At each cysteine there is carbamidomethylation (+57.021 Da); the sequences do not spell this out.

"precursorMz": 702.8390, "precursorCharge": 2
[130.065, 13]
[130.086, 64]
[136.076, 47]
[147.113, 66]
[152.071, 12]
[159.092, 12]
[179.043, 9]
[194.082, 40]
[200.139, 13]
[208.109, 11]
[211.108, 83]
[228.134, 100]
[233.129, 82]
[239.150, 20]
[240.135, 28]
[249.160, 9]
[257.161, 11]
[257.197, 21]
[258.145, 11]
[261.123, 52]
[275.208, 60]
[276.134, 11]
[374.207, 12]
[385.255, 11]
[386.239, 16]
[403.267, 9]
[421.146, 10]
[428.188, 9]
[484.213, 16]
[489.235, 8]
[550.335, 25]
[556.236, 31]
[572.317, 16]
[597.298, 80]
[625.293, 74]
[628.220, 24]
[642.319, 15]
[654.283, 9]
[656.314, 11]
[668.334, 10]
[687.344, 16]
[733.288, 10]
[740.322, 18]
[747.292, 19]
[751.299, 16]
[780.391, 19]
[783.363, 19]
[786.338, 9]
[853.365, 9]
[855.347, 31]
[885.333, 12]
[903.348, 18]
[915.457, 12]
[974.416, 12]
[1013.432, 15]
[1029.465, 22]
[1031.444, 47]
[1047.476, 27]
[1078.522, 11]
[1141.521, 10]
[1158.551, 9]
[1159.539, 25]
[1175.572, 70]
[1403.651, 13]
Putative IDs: unidentified

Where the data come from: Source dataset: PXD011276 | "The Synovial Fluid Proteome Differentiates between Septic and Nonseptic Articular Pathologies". Species sampled: Equus caballus. Recorded for this sample: material: synovial fluid; health: healthy; collection: post mortem, abattoir; extract: ProteoMiner low-abundance protein enrichment, on-bead tryptic digest. The sample was digested using trypsin. Acquisition instrument: Q Exactive.